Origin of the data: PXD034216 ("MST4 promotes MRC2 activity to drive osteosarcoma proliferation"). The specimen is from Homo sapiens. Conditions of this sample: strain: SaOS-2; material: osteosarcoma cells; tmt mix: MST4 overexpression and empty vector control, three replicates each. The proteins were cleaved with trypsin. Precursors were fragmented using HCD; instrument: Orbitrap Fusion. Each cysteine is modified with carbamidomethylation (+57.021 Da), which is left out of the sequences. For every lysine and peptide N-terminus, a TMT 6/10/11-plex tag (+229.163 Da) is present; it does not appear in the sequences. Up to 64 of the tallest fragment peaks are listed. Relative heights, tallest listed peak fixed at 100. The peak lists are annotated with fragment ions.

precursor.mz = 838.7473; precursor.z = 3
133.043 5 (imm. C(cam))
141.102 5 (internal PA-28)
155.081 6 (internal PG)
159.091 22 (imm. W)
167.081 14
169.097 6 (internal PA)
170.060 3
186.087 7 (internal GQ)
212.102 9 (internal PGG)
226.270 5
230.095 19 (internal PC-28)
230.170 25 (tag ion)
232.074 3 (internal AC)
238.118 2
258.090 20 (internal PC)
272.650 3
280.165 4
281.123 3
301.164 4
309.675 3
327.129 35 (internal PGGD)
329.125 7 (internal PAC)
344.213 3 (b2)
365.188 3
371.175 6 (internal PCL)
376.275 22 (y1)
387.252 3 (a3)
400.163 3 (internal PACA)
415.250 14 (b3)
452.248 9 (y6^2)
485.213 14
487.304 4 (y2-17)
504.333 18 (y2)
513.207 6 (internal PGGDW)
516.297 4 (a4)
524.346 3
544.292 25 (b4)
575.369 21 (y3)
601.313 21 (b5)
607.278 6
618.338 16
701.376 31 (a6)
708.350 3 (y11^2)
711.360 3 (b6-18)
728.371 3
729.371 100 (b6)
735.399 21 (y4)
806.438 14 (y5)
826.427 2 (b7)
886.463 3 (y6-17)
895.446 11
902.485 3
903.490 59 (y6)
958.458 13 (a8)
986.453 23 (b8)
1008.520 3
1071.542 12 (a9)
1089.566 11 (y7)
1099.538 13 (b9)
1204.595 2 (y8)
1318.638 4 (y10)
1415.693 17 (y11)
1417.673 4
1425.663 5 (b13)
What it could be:
1) GGAEGQPCLPGGDWPACAQK (99%)
Mods: only the fixed ones; Mass error: +0.1 ppm; Share of listed intensity explained: 86%; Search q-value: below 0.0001; Protein: Integrator complex assembly factor BRAT1 (BRAT1, Q6PJG6); Protein positions: 178-197; Residues whose order the peaks leave open: G1-G2